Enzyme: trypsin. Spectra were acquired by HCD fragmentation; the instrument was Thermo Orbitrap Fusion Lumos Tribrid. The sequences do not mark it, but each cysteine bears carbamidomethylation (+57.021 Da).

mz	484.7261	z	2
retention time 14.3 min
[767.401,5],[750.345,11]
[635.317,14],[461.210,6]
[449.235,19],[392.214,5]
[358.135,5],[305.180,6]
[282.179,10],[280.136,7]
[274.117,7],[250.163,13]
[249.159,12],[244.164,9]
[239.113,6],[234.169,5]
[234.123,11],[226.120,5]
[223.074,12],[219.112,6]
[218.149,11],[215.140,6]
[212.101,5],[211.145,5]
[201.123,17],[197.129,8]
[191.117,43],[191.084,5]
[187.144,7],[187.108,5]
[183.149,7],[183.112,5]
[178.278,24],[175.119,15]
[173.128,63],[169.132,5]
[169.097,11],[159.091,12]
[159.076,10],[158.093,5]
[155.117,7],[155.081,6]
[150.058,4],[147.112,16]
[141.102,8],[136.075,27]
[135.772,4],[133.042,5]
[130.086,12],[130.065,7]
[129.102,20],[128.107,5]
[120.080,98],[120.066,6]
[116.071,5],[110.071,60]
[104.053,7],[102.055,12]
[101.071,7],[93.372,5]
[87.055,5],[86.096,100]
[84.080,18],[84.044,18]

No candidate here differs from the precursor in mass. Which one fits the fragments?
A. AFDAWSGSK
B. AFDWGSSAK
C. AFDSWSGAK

Candidate B: AFDWGSSAK.

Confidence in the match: very high, 99%
Peak identities:
y1 +K 147.112
y2 +A 218.149
y3 +S 305.180
y4 +S 392.214
y5 +G 449.235
y6 +W 635.317
y7 +D 750.345
b2 +AF 219.112
y1-H2O 129.102
y1-NH3 130.086
y2-NH3 201.123
a2 191.117
imm(K-NH3) 84.080
imm(F) 120.080
imm(W) 159.091